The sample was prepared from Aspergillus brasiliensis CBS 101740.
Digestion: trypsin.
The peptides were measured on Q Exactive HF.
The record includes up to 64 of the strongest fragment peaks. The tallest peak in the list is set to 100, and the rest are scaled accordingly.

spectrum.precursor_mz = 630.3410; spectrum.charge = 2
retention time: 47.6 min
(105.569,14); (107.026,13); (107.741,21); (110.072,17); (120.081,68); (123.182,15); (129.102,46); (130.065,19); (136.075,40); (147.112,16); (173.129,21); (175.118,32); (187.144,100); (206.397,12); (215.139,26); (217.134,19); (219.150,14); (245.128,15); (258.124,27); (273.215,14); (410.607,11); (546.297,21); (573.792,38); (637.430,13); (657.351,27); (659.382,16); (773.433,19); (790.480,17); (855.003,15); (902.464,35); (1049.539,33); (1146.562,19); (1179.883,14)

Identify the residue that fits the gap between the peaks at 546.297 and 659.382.
Gap 113.085: leucine or isoleucine (L/I), residue mass 113.084.

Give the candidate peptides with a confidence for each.
IPFENISGQVR
Confidence: confident, 99%

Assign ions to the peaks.
120.081 -> Imm-F; 175.118 -> y1+; 546.297 -> y5+; 573.792 -> y10++; 659.382 -> y6+; 773.433 -> y7+; 902.464 -> y8+; 1049.539 -> y9+; 1146.562 -> y10+

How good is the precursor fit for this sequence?
Expected m/z 630.3408; deviation +0.4 ppm.

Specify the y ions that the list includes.
y1, y5, y6, y7, y8, y9 and y10.

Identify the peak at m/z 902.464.
That's y8+ at m/z 902.464, in other words the last 8 residues (ENISGQVR), charge 1+.

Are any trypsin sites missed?
Missed sites: 0.